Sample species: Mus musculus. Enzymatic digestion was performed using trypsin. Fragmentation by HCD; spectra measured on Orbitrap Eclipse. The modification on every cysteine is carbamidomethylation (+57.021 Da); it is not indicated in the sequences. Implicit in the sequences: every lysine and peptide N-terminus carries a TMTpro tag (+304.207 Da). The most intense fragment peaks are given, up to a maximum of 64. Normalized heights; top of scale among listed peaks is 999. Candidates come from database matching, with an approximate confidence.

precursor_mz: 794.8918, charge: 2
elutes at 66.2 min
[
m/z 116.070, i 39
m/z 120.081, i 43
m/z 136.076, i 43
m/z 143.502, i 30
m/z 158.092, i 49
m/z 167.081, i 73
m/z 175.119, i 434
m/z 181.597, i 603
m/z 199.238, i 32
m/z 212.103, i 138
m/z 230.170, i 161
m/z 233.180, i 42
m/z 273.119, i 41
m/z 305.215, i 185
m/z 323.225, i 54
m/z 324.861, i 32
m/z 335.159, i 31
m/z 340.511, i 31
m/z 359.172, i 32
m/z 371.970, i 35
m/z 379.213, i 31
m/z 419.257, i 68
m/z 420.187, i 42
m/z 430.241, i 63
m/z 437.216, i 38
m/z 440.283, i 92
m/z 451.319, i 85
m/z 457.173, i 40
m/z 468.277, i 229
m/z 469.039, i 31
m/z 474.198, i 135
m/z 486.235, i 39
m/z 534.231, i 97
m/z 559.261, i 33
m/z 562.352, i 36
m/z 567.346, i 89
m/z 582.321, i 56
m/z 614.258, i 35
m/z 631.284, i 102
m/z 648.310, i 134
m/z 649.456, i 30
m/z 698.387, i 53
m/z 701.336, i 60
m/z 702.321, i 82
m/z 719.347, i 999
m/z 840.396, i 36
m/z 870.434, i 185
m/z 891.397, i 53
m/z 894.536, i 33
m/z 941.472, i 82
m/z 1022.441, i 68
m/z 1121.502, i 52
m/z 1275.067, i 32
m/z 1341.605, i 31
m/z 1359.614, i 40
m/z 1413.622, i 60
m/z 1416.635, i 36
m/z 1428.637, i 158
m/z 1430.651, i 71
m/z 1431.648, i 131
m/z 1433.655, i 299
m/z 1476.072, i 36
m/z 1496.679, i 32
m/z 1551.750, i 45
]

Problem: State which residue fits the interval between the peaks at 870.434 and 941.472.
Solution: The interval measures 71.038 and matches alanine (A), residue mass 71.037.

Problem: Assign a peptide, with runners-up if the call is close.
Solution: YVMGDAPNFDR (confidence 0.99)

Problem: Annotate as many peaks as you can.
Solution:
- F immonium, 120.081
- Y immonium, 136.076
- y1-NH3, 158.092
- y1, 175.119
- internal-PN, 212.103
- y2-NH3, 273.119
- whole tag, 305.215
- internal-PNF, 359.172
- y3-NH3, 420.187
- y3, 437.216
- a1, 440.283
- b1, 468.277
- internal-PNFD, 474.198
- y4-NH3, 534.231
- b2, 567.346
- y5-NH3, 631.284
- y5, 648.310
- b3, 698.387
- y6-H2O, 701.336
- y6-NH3, 702.321
- y6, 719.347
- b5, 870.434
- y8, 891.397
- b6, 941.472
- y9, 1022.441
- y10, 1121.502

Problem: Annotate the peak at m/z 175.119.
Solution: The peak at m/z 175.119 is the ion y1, which here means the last residue (R), charge 1+.

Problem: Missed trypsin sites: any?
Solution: None present.